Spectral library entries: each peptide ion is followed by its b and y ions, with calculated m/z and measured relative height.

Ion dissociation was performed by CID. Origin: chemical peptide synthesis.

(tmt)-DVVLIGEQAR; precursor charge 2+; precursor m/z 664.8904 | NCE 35
246.156[2] y2;
345.197[75] b1;
374.215[45] y3;
443.261[5] y8++;
444.266[63] b2;
503.257[5] y4;
543.334[97] b3;
560.279[65] y5;
673.363[42] y6;
769.502[100] b5;
786.447[76] y7;
826.524[29] b6;
885.515[77] y8;
955.566[57] b7;
984.584[77] y9;
1083.625[21] b8;
1154.662[20] b9

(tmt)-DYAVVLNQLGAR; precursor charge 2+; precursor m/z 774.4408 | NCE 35
303.178[4] y3;
345.197[43] b1;
416.262[6] y4;
508.260[34] b2;
544.320[7] y5;
579.298[69] b3;
602.346[1] y11++;
658.363[24] y6;
678.366[100] b4;
777.434[26] b5;
870.516[65] y8;
890.518[35] b6;
969.584[46] y9;
1004.561[14] b7;
1040.621[41] y10;
1132.620[16] b8;
1203.684[50] y11;
1245.704[9] b9;
1302.725[5] b10;
1373.763[9] b11

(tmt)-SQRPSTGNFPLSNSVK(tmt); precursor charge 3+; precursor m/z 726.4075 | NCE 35
301.185[8] b3++;
317.202[6] b1;
376.276[67] y1;
393.227[4] b5++;
443.751[4] b6++;
445.261[10] b2;
472.262[6] b7++;
475.344[35] y2;
487.298[22] y7++;
529.283[47] b8++;
560.832[4] y8++;
562.376[49] y3;
601.362[10] b3;
602.817[90] b9++;
617.853[10] y9++;
651.344[61] b10++;
676.419[100] y4;
696.888[10] y11++;
698.415[18] b4;
707.886[78] b11++;
751.402[39] b12++;
763.451[88] y5;
785.447[8] b5;
808.423[39] b13++;
851.939[37] b14++;
866.981[12] y14++;
876.535[24] y6;
886.494[12] b6;
901.473[31] b15++;
931.010[4] y15++;
943.516[6] b7;
973.588[73] y7;
1057.559[16] b8;
1120.656[8] y8;
1204.627[25] b9;
1234.699[2] y9;
1576.853[4] y13;
1801.939[2] b15

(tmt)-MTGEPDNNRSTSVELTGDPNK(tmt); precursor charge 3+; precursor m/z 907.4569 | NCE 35
361.211[1] b1;
376.276[6] y1;
462.258[2] b2;
490.319[2] y2;
519.280[1] b3;
587.371[57] y3;
622.798[2] b9++;
648.322[11] b4;
702.398[2] y4;
759.420[3] y5;
760.354[3] b12++;
809.888[2] b13++;
860.402[17] b6;
874.410[14] b14++;
930.952[17] b15++;
973.552[3] y7;
974.445[3] b7;
981.475[4] b16++;
1009.986[2] b17++;
1037.024[13] y17++;
1067.500[100] b18++;
1102.594[1] y8;
1130.056[2] y19++;
1173.047[1] b20++;
1180.580[4] y20++

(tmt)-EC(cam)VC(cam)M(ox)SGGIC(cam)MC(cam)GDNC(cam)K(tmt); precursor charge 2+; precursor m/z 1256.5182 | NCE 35
359.213[2] b1;
376.276[6] y1;
519.243[10] b2;
536.306[9] y2;
618.312[13] b3;
650.349[100] y3;
722.306[1] y10++;
765.376[7] y4;
778.343[19] b4;
822.398[16] y5;
925.378[6] b5;
947.866[1] y14++;
982.428[26] y6;
1012.410[11] b6;
1069.431[11] b7;
1077.415[3] y16++;
1113.469[19] y7;
1126.453[8] b8;
1239.537[39] b9;
1273.500[38] y8;
1386.584[8] y9;
1399.568[8] b10;
1443.605[15] y10;
1500.626[23] y11;
1530.608[8] b11;
1587.659[17] y12;
1690.639[8] b12;
1734.694[5] y13;
1747.660[3] b13;
1862.687[55] b14;
1894.725[9] y14;
1976.730[3] b15;
1993.793[3] y15

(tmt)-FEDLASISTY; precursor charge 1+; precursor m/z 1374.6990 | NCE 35
506.281[11] b2;
621.308[100] b3;
734.392[49] b4;
805.429[84] b5;
892.461[90] b6;
1005.545[71] b7;
1092.578[60] b8;
1193.625[31] b9